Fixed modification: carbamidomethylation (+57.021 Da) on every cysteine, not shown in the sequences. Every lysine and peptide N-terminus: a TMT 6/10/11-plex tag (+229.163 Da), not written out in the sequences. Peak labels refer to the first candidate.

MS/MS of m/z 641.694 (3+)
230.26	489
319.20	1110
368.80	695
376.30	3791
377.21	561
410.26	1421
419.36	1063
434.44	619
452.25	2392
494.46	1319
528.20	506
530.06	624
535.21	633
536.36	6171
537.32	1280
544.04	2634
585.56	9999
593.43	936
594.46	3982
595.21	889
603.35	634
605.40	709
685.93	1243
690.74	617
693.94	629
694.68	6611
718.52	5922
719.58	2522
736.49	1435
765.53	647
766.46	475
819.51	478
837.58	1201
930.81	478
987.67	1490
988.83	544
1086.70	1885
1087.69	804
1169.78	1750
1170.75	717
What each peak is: 319.20 y3^2+ | 368.80 y4^2+ | 376.30 y1 | 419.36 y5^2+ | 494.46 b7^2+ | 536.36 y2 | 537.32 y2 isotope | 544.04 b8^2+ | 585.56 b9-H2O^2+ | 594.46 b9^2+ | 603.35 y9^2+ | 605.40 b3 | 694.68 b11^2+ | 718.52 b4 | 719.58 b4 isotope | 736.49 y4 | 819.51 y5-H2O | 837.58 y5 | 987.67 b7 | 988.83 b7 isotope | 1086.70 b8 | 1087.69 b8 isotope | 1169.78 b9-H2O | 1170.75 b9-H2O isotope
Candidate sequences:
1. FLDIPDGVTVTCK (prob. 0.99)
Modifications: only the fixed ones
Calculated mass: 1922.0589 Da
Intensity explained: 82%
Protein match: Large ribosomal subunit protein uL6 alpha-beta domain-containing protein (PECAL_4P03220, A0A8J2WY53)
Location: 9-21
Residues the ladder does not order: F1-D3, P5-G7

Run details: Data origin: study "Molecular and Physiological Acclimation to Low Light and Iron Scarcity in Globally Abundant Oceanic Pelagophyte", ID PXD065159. Biological source: Pelagomonas calceolata. Proteins were subjected to digestion with trypsin. Run on LTQ Orbitrap Velos, fragmented with CID. Fragments were measured at unit resolution, so match them within 0.5 m/z.